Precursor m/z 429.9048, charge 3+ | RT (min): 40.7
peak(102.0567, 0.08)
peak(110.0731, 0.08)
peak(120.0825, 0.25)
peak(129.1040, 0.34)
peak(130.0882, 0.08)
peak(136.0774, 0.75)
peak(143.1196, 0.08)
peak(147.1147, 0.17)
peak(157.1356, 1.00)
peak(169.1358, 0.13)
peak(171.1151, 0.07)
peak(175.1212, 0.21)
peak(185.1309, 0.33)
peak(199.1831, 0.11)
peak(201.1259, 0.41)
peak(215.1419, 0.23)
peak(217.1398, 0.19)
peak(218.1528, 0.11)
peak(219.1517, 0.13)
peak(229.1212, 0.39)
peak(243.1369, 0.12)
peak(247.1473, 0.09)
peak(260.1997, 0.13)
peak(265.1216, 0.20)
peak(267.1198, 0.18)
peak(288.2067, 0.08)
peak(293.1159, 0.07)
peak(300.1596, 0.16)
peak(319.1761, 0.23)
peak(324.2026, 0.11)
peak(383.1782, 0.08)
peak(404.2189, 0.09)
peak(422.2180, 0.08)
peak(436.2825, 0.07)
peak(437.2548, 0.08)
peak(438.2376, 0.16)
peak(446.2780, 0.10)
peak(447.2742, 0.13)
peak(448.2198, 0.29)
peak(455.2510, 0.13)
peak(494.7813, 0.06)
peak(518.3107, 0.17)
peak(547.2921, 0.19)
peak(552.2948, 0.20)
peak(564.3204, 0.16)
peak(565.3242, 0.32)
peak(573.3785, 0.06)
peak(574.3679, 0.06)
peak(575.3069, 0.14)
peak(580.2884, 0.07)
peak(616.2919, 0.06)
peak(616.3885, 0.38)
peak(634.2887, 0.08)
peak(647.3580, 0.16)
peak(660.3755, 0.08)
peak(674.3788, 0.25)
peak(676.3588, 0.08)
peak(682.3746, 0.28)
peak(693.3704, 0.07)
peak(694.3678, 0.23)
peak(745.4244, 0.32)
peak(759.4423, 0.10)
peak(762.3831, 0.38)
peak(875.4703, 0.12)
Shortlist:
#1 AIDLIDEAGSRK, 90%
PTMs: none
Calculated mass: 1286.6830 Da
Share of listed intensity explained: 30%
Bond coverage: 8 of 11
Marked peaks:
mz,ion
147.1147,y1 +K
447.2742,y4 +GSR
518.3107,y5 +A
647.3580,y6 +E
762.3831,y7 +D
875.4703,y8 +I
438.2376,y8++
494.7813,y9++ +L
552.2948,y10++ +D
185.1309,b2 +AI
300.1596,b3 +D
129.1040,y1-H2O
130.0882,y1-NH3
157.1356,a2
102.0567,Imm-E

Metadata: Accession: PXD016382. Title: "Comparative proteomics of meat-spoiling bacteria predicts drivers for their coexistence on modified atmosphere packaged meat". The sample: material: bacterial cells; medium: meat simulation medium; time: exponential growth phase. The protease here was trypsin. Fragment spectra were generated by HCD and measured on Q Exactive HF-X.